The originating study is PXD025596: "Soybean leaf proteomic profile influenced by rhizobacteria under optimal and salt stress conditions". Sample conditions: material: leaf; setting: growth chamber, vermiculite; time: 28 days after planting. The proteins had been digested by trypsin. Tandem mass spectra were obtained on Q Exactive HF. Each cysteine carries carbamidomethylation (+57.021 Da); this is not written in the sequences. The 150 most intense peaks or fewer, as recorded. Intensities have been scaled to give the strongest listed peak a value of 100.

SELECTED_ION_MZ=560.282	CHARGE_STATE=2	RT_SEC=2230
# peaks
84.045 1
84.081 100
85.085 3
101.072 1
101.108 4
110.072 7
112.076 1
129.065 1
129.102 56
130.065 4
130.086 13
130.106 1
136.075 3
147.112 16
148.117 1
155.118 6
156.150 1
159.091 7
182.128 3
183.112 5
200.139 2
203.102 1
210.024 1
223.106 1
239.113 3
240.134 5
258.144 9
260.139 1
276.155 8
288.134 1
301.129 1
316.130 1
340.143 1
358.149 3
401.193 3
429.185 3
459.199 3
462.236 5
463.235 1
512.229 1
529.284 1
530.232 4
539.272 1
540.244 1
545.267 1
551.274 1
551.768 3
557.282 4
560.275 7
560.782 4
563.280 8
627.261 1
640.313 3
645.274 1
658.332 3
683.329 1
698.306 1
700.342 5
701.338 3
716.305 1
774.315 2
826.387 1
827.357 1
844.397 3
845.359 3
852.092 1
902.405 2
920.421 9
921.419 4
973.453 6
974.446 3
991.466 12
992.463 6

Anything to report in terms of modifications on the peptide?
None to report.

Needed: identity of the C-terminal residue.
Lysine (K).

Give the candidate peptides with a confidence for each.
KAGYHTWEK
Reliability: very strong, 99%

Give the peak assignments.
84.045 Imm-E-H2O, 84.081 Imm-K-NH3, 85.085 Imm-K-NH3 iso1, 101.072 internal AG-CO, 101.108 a1, 110.072 Imm-H, 129.065 internal AG, 129.102 y1-H2O, 130.086 y1-NH3, 130.106 y1-H2O iso1, 136.075 Imm-Y, 147.112 y1, 148.117 y1 iso1, 159.091 Imm-W, 182.128 b2-H2O, 183.112 b2-NH3, 200.139 b2, 239.113 internal HT, 240.134 b3-NH3, 258.144 y2-H2O, 260.139 internal TW-CO, 276.155 y2, 288.134 internal TW, 301.129 internal YH, 316.130 internal WE, 358.149 internal GYH, 429.185 internal AGYH, 459.199 internal GYHT, 462.236 y3, 463.235 y3 iso1, 529.284 a5, 539.272 b5-H2O, 545.267 y4-H2O, 551.274 p-H2O++, 551.768 p-NH3++, 557.282 b5, 563.280 y4, 640.313 b6-H2O, 658.332 b6, 700.342 y5, 826.387 b7-H2O, 844.397 b7, 902.405 y7-H2O, 920.421 y7, 921.419 y7 iso1, 973.453 b8, 991.466 y8, 992.463 y8 iso1

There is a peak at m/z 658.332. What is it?
Ion: b6. m/z: 658.332. Corresponds to the first 6 residues (KAGYHT), charge 1+.

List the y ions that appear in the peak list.
y1, y2, y3, y4, y5, y7 and y8.

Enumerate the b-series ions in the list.
b2, b5, b6, b7 and b8.